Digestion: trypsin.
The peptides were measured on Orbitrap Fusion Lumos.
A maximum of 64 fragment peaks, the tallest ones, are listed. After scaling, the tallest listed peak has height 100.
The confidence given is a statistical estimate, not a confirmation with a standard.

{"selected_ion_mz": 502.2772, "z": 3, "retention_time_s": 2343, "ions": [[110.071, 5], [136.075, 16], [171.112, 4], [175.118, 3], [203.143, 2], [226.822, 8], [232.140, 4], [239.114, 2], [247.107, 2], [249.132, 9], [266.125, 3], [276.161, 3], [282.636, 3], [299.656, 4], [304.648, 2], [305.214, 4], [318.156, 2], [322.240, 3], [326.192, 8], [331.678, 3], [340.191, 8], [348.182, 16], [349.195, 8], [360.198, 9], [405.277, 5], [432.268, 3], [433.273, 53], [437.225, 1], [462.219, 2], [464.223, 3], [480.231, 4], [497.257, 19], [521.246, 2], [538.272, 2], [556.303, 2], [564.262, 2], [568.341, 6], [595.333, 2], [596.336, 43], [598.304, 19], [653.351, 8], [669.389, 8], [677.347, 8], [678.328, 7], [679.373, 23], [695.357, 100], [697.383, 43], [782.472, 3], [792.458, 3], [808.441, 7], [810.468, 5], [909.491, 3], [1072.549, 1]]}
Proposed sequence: (tmtpro)-QYTIPTHQGR
Confidence: 99%
Modified residues: a TMTpro tag on the N-terminus | Mass error: -1.4 ppm | Explained intensity: 85% | Bonds covered: 9 of 9 | Precursor neutral mass: 1503.810 Da
Assigned peaks:
695.36 → y6
433.27 → b1
697.38 → b3
596.34 → b2
679.37 → b3-18
497.26 → y4
598.30 → y5
348.18 → y6^2
136.08 → imm. Y
360.20 → y3
249.13 → y4^2
669.39 → a3
677.35 → y6-18
678.33 → y6-17
808.44 → y7
568.34 → a2
810.47 → b4
405.28 → a1
110.07 → imm. H
299.66 → y5^2
232.14 → y2
480.23 → y4-17
305.21 → intact tag
792.46 → b4-18
909.49 → y8
175.12 → y1
782.47 → a4
266.13 → int(HQ)
464.22 → int(PTHQ)
521.25 → int(PTHQG)
239.11 → int(TH)
1072.55 → y9